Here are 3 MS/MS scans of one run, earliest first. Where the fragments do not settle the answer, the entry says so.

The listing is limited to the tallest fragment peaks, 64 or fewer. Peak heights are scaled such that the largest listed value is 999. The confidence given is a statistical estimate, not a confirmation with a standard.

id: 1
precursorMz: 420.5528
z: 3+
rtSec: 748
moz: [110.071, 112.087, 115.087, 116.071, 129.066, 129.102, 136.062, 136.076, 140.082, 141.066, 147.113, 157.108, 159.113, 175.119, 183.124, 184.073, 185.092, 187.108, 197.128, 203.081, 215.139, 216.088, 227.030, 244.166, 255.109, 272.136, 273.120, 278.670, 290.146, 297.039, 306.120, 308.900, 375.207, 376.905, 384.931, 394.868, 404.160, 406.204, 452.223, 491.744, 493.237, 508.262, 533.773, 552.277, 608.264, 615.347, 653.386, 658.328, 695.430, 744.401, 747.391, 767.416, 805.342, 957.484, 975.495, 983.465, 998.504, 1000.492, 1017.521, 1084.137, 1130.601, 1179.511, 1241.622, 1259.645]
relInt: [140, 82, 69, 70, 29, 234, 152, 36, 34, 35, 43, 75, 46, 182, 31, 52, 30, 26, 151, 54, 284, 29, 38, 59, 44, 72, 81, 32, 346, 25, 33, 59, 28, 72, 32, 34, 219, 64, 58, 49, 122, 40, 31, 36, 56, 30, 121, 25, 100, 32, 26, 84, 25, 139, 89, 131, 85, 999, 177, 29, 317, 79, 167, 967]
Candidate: ELPRRDSGSSR
Confidence in the match: confident
Assigned peaks:
175.12 y1 +R
406.20 y4 +GSS
493.24 y5 +S
608.26 y6 +D
1017.52 y9 +PRR
1130.60 y10 +L
767.42 b6
998.50 b9 +SGS
157.11 y1-H2O
452.22 y8-NH3(2+)
1000.49 y9-NH3
375.21 b6-H2O(2+)
215.14 a2
1259.65 precursor
112.09 imm(R-NH3)

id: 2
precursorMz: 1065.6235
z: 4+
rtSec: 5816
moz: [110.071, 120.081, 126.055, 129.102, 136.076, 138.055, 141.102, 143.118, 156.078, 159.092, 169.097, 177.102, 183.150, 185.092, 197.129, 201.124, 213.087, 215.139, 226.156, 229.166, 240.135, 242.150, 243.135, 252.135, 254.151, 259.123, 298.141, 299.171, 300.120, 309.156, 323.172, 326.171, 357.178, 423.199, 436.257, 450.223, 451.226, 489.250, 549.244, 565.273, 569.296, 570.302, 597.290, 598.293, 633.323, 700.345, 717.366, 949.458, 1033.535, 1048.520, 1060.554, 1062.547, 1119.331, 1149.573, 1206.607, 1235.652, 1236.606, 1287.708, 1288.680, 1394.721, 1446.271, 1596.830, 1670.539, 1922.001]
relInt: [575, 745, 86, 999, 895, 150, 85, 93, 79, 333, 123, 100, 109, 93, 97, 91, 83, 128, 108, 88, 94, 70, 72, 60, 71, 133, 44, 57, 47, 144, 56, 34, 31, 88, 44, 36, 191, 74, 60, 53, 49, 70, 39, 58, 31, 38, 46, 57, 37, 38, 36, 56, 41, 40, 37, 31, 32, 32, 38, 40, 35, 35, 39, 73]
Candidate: unassigned

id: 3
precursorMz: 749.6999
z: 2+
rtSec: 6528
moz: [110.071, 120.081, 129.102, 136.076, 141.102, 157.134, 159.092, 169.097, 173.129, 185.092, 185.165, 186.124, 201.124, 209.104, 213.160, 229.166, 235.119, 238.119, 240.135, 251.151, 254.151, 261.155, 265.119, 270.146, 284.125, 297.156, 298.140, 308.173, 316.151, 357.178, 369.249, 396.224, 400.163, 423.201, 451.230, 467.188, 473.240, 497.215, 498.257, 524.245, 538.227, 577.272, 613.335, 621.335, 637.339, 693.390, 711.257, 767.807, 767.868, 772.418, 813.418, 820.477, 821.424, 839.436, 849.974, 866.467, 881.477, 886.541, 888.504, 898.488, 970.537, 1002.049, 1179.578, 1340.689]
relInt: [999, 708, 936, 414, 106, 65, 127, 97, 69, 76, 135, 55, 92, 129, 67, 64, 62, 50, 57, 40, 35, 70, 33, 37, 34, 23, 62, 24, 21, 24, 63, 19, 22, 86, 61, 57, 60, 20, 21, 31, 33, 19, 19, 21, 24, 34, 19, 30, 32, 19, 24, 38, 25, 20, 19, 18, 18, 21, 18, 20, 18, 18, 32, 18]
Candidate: none found

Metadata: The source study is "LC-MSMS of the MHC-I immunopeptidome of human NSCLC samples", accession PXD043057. Organism of origin: Homo sapiens. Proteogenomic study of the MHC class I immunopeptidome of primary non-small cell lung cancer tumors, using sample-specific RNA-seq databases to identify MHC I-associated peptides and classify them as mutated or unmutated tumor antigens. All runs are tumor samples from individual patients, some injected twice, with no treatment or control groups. The samples were not digested with a protease. Which instrument? orbitrap.